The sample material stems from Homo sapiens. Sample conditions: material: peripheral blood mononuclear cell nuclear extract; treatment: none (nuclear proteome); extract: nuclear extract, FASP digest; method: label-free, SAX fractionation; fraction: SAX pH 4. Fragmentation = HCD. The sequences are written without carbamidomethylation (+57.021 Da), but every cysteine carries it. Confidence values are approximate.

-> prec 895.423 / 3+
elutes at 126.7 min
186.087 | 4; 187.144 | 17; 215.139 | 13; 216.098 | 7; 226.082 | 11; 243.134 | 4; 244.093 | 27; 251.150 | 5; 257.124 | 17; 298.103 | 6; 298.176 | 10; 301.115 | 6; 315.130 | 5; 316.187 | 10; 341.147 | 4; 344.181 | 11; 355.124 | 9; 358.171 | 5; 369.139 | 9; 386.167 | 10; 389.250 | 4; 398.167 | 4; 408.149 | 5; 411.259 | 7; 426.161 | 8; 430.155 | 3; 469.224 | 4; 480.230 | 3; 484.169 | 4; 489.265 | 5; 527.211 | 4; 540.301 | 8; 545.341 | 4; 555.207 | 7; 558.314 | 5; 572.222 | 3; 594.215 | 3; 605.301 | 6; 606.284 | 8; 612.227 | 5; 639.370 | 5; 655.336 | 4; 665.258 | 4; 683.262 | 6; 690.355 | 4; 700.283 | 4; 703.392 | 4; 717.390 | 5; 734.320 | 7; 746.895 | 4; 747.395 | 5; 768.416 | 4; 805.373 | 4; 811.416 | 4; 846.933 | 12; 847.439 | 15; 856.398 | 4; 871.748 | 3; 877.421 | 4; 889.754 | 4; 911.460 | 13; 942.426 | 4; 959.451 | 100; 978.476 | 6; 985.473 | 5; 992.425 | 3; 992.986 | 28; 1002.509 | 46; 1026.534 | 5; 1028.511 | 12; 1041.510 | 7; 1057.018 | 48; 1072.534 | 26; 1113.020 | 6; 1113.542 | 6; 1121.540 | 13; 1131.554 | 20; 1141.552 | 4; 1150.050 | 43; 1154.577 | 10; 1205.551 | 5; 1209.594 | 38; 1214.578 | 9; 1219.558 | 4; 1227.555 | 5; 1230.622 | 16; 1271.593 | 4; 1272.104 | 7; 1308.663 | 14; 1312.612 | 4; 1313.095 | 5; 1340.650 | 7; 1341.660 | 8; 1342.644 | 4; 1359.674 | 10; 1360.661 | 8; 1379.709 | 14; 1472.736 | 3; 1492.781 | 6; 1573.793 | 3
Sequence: AANEGEGAYEAELAVHLPQGAHYMR
Confidence: confident, 99%
Runners-up: none close
Modifications: none
Chemical formula: C116H174N34O38S
Bond coverage: 19 of 24
From protein: Integrin alpha-IIb (ITGA2B, P08514)
Organism: Homo sapiens
Stretches of unproven order: P18-A21, Y23-R25
Marked peaks:
mz,ion
469.224,y3
606.284,y4
959.451,y8
480.230,y8++
1072.534,y9
1209.594,y10
605.301,y10++
1308.663,y11
1379.709,y12
690.355,y12++
1492.781,y13
746.895,y13++
811.416,y14++
846.933,y15++
911.460,y16++
992.986,y17++
1028.511,y18++
1057.018,y19++
1121.540,y20++
1150.050,y21++
1214.578,y22++
1271.593,y23++
871.748,y24+++
257.124,b3
386.167,b4
700.283,b8
942.426,y8-NH3
1113.020,y20-NH3++
369.139,b4-NH3
426.161,b5-NH3
555.207,b6-NH3
612.227,b7-NH3
683.262,b8-NH3
358.171,a4
889.754,prec-NH3+++
186.087,internal AN
215.139,internal EL-CO
216.098,internal NE-CO
226.082,internal NE-H2O
243.134,internal EL
244.093,internal NE
251.150,internal HL
301.115,internal NEG
315.130,internal ANE
430.155,internal NEGE
747.395,y13++ 13C
847.439,y15++ 13C
1272.104,y23++ 13C